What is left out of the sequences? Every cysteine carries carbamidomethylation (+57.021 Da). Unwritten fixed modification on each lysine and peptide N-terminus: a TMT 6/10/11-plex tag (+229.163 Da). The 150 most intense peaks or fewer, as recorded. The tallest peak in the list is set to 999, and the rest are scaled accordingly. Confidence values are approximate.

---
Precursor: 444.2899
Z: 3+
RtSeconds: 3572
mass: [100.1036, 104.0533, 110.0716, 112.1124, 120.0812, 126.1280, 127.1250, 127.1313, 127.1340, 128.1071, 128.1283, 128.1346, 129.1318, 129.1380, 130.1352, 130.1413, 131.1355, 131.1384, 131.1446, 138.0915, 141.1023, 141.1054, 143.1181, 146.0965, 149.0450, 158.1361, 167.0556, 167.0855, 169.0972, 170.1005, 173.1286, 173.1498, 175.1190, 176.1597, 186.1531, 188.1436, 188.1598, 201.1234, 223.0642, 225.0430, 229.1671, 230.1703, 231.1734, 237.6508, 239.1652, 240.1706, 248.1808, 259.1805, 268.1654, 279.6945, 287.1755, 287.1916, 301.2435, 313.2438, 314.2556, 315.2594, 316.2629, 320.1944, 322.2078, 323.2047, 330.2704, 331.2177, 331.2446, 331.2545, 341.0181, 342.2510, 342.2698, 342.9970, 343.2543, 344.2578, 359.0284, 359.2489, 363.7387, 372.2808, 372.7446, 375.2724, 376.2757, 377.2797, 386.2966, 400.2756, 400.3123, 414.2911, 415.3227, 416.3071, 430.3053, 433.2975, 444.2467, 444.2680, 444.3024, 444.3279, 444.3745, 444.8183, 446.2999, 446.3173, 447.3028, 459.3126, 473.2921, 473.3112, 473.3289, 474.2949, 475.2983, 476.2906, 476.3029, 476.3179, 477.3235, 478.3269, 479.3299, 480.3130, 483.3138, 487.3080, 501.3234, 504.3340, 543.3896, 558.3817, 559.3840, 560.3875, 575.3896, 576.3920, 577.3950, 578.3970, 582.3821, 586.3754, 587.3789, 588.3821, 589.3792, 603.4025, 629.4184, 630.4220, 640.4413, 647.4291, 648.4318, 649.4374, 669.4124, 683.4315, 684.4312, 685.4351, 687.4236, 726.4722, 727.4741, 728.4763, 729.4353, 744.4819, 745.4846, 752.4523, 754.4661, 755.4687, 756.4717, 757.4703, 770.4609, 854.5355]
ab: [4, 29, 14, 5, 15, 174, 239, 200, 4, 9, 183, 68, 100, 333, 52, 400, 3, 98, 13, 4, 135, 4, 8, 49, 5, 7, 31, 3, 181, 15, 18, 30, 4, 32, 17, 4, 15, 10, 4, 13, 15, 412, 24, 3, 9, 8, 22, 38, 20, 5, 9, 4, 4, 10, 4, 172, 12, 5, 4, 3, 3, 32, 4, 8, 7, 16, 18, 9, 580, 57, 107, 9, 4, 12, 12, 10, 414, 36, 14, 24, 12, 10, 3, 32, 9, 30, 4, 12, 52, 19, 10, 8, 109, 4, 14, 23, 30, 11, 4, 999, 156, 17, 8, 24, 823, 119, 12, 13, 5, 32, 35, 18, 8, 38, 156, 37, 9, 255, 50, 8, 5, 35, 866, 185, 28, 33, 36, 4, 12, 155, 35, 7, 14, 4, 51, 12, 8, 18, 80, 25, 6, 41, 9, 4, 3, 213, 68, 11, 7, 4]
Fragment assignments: y1 +K 376.2757, y2 +T 477.3235, y2(2+) 239.1652, y3 +V 576.3920, y4 +A 647.4291, y5 +P 744.4819, y5(2+) 372.7446, b1 +L 343.2543, b2 +M 474.2949, b3 +I 587.3789, b4 +P 684.4312, b5 +A 755.4687, b6 +V 854.5355, y1-NH3 359.2489, y2-H2O 459.3126, y3-H2O 558.3817, y3-H2O(2+) 279.6945, y4-H2O 629.4184, y5-H2O 726.4722, y5-H2O(2+) 363.7387, a1 315.2594, a2 446.2999, a3 559.3840, a5 727.4741, internal-PA-CO 141.1023, internal-PA 169.0972, internal-VT-CO 173.1286, internal-VT 201.1234, internal-PAV 268.1654, Imm-M 104.0533, tag ion 230.1703, tag reporter 126.1280, tag reporter 127.1250, tag reporter 127.1313, tag reporter 127.1340, tag reporter 128.1283, tag reporter 128.1346, tag reporter 129.1318, tag reporter 129.1380, tag reporter 130.1352, tag reporter 130.1413, tag reporter 131.1355, tag reporter 131.1384, tag reporter 131.1446, internal-PA 13C 170.1005, tag ion 13C 231.1734, a1 13C 316.2629, b1 13C 344.2578, y1 13C 377.2797, a2 13C 447.3028, b2 13C 475.2983, b2 13C2 476.3029, y2 13C 478.3269, y2 13C2 479.3299, a3 13C 560.3875, y3 13C 577.3950, y3 13C2 578.3970, b3 13C 588.3821, y4-H2O 13C 630.4220, y4 13C 648.4318, y4 13C2 649.4374, b4 13C 685.4351, a5 13C 728.4763, y5 13C 745.4846, b5 13C 756.4717, b5 13C2 757.4703
Ranked matches:
1. LMIPAVTK: 99%
Theoretical neutral mass: 1329.8460 Da; Bond coverage: 7 of 7; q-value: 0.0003; Species: Mus musculus; Order not fixed by the main ion series: none

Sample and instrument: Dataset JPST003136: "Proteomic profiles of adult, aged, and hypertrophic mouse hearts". The origin of the sample is Mus musculus. Protein cleavage by trypsin. Instrument = Q Exactive; fragmentation = HCD.